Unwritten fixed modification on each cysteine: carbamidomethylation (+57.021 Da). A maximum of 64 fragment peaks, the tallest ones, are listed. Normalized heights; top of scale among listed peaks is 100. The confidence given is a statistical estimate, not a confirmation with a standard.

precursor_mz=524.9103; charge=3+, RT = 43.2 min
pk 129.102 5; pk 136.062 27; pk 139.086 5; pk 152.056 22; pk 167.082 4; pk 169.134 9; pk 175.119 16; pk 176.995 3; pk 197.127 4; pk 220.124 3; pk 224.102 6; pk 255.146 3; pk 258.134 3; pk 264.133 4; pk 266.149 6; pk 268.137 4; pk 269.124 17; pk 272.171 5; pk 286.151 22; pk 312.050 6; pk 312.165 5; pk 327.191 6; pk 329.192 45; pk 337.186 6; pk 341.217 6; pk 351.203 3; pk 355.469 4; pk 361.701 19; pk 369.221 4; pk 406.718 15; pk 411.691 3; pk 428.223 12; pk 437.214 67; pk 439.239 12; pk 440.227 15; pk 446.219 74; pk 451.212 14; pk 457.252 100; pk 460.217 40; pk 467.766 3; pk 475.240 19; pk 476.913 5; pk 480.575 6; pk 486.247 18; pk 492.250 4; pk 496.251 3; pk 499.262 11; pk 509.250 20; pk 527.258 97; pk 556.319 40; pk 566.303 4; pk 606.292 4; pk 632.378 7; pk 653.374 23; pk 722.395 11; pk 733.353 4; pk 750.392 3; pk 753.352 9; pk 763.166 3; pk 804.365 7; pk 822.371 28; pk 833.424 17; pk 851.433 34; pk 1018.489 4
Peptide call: ERPSGPES(ph)PVQGPR
Probability: 0.99
PTMs: phosphorylation on S8; Elemental formula: C62H102N21O25P; Share of listed intensity explained: 60%; Cleavages seen: 9 of 13; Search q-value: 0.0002; Precursor neutral mass: 1571.709 Da
Fragment annotation:
- 175.119: y1
- 272.171: y2
- 329.192: y3
- 457.252: y4
- 556.319: y5
- 653.374: y6
- 327.191: y6(2+)
- 286.151: b2
- 527.258: b5
- 264.133: b5(2+)
- 753.352: b7
- 255.146: y2-17
- 312.165: y3-17
- 439.239: y4-18
- 440.227: y4-17
- 722.395: y7-98
- 361.701: y7-98(2+)
- 851.433: y8-98
- 268.137: b2-18
- 269.124: b2-17
- 509.250: b5-18
- 822.371: b8-98
- 411.691: b8-98(2+)
- 460.217: b9-98(2+)
- 1018.489: b10-98
- 499.262: a5
- 492.250: parent-98(3+)
- 169.134: int. PV-28
- 197.127: int. PV

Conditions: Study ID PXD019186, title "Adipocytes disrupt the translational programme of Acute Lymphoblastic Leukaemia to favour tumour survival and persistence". Sample from Homo sapiens. Sample details: strain: Nalm-6; material: leukaemia cells isolated from co-culture; health: acute lymphoblastic leukaemia; medium: RPMI 1640 with 10% FBS; extract: phosphopeptides (TiO2 enrichment). The protease here was trypsin. The instrument used was Q Exactive.